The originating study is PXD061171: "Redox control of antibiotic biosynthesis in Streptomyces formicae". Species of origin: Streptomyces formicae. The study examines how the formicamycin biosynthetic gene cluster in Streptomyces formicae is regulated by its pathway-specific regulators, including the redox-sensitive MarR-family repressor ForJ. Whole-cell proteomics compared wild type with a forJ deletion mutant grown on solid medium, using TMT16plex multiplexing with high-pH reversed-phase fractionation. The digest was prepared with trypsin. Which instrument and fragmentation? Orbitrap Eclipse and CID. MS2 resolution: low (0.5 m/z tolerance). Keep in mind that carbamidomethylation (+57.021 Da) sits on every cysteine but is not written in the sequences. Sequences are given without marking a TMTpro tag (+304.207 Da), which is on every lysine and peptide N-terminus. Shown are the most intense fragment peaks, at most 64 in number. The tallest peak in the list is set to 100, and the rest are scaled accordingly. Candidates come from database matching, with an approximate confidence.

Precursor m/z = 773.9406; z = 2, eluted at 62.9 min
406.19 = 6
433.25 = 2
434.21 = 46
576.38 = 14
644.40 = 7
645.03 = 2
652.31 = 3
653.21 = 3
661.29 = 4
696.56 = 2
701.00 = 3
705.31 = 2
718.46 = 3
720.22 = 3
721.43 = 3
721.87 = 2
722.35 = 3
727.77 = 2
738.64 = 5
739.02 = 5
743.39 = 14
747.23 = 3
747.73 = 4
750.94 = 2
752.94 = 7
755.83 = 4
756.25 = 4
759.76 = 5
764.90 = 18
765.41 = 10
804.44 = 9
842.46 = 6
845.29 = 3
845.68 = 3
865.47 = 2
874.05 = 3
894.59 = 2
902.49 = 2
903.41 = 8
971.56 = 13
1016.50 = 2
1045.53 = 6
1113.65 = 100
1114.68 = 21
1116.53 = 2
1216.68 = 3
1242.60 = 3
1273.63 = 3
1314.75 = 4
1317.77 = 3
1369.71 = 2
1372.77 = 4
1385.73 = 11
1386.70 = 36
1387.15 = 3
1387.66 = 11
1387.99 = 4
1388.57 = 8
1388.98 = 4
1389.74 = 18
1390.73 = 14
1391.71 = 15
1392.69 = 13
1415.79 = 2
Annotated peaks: 576.38 y6, 705.31 y7 +E, 804.44 y8 +V, 903.41 y9 +V, 1016.50 y10 +L, 1113.65 y11 +P, 434.21 b1 +E, 644.40 b3 +PL, 743.39 b4 +V, 842.46 b5 +V, 971.56 b6 +E, 1216.68 b9 +SAS, 1273.63 b10 +G, 1372.77 b11 +V, 406.19 a1, 764.90 parent-H2O^2, 1114.68 y11 13C
Interpretation: EPLVVESASGVR (prob. 99%)
Modifications: only the fixed ones
Monoisotopic mass: 1545.8687 Da
Mass error: -1.3 ppm
Intensity explained: 52%
Backbone bonds with an ion: 9 of 11
Protein match: Adenosylmethionine-8-amino-7-oxononanoate aminotransferase (bioA, A0A291Q0Z5)
Location: 29-40
Organism: Streptomyces formicae
Order not fixed by the main ion series: S7-S9